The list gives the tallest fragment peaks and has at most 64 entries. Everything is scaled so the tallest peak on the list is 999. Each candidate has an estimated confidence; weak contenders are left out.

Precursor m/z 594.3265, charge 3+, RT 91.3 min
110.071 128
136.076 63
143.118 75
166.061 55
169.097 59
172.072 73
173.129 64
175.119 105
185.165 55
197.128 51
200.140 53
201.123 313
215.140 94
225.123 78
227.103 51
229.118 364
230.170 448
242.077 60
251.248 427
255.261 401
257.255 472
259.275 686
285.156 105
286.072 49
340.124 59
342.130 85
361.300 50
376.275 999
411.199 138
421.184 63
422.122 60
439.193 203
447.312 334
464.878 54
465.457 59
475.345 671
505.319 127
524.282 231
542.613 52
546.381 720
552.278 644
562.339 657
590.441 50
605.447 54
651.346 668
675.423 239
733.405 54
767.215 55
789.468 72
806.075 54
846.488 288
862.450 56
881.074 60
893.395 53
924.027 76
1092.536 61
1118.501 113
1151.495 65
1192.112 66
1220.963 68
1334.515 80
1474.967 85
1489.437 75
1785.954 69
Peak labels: imm H (110.071) | intact tag (230.170) | DSH internal (340.124) | PED internal (342.130) | y1 (376.275) | a4 (411.199) | b4-18 (421.184) | b4 (439.193) | y2 (475.345) | a5 (524.282) | y3 (546.381) | b5 (552.278) | b6 (651.346) | b11-18 (1118.501)
Top candidate: VDSHLVPEDGSVAVK[+229.1629]
Reliability: 0.90
Mods: a TMT 6/10/11-plex tag on K15
Molecular formula: C75[13C]4H130N19[15N]O26
Error: +0.4 ppm
Backbone bonds with an ion: 6 of 14
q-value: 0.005
Measured neutral mass: 1779.958 Da

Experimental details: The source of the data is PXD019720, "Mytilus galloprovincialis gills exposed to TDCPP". The origin of the sample is Mytilus galloprovincialis. Sample conditions: run type: fraction series; material: gills; mixed conditions: control, solvent control (acetone) and TDCPP 10 µg/L at 7 and 28 days; extract: high pH reversed-phase peptide fraction; fraction: fraction 1. The peptides come from proteins digested with trypsin. Instrument used: LTQ Orbitrap Elite.